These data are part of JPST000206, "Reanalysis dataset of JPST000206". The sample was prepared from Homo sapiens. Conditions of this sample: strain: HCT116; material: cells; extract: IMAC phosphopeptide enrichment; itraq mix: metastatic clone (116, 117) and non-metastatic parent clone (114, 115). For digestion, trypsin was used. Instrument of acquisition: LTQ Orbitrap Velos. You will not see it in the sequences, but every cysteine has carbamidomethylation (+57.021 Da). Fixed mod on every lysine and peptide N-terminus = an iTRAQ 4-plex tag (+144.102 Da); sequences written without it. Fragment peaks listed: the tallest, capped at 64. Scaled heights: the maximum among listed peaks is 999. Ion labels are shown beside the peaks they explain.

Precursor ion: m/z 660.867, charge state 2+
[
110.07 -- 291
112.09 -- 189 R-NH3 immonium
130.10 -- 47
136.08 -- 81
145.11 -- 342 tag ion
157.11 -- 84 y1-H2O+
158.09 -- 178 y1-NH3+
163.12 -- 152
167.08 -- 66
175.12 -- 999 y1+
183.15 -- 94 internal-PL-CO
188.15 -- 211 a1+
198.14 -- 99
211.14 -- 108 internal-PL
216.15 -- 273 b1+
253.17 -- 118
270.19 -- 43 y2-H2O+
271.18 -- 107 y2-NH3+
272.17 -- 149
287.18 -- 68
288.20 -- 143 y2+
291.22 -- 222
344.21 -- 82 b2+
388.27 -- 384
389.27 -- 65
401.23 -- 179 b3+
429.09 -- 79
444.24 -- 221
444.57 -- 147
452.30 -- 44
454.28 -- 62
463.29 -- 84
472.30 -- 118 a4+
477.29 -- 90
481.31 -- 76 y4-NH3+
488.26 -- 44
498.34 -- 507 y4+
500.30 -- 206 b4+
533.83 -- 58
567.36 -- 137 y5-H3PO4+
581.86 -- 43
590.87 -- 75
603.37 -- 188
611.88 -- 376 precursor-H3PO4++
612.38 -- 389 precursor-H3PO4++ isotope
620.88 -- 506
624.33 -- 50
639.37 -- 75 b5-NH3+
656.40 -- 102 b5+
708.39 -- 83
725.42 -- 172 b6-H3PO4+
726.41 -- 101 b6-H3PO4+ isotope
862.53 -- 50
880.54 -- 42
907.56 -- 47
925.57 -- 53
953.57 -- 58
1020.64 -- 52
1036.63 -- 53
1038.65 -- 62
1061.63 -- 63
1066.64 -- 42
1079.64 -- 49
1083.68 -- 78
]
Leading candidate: AQGVRS[+79.9663]PLLR
Estimated probability: 0.99
Modifications: phosphorylation on S6 | Backbone bonds with an ion: 8 of 9 | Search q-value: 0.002 | Observed mass: 1319.719 Da | Residues whose order the peaks leave open: P7-L8